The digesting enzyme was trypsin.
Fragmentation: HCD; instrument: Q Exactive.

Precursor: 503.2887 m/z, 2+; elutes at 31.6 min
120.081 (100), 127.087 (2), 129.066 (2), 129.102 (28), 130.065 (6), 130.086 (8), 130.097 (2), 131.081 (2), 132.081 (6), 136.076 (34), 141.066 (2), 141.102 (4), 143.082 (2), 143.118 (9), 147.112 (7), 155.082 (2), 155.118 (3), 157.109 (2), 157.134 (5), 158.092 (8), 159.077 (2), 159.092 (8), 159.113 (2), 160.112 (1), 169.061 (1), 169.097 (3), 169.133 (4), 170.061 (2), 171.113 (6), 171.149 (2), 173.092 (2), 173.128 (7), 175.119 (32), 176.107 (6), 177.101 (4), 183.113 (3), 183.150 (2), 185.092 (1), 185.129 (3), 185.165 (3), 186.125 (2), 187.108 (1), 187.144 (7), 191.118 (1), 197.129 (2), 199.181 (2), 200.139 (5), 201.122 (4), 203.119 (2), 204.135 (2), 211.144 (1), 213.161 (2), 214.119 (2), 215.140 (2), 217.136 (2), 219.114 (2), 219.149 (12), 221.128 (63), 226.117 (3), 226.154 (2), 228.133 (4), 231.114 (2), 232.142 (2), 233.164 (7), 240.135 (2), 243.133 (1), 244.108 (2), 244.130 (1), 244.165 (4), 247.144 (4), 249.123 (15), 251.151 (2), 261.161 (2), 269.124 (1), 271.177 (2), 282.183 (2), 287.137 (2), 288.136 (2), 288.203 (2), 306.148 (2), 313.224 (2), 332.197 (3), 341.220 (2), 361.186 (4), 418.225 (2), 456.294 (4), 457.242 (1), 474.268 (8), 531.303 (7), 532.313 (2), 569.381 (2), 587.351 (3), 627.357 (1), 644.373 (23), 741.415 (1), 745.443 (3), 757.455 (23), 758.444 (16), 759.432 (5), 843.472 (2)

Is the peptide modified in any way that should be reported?
No modification to report.

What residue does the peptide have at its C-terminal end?
R, arginine.

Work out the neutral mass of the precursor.
1004.563 Da, calculated as (m/z − 1.00728) × 2.

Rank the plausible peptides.
TFLGLGLER
Confidence: 0.98

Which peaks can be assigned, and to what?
{"y1": 175.12, "y4": 474.27, "y5": 587.35, "y6": 644.37, "y7": 757.46, "b2": 249.12, "b5": 532.31, "y1-H2O": 157.11, "y1-NH3": 158.09, "y2-NH3": 287.14, "y4-NH3": 457.24, "b2-H2O": 231.11, "a2": 221.13, "LG-CO internal": 143.12, "LG internal": 171.11, "LE-CO internal": 215.14, "GLG internal": 228.13, "FL-CO internal": 233.16, "LE internal": 243.13, "FL internal": 261.16, "LGLG internal": 341.22, "Imm-F": 120.08}

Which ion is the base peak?
That peak, m/z 120.081, is Imm-F: the immonium ion of phenylalanine.

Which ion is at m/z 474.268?
Assignment for m/z 474.268: y4, i.e. the last 4 residues (GLER), charge 1+.

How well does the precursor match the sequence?
The mass error is -2.6 ppm, as the calculated m/z is 503.2900.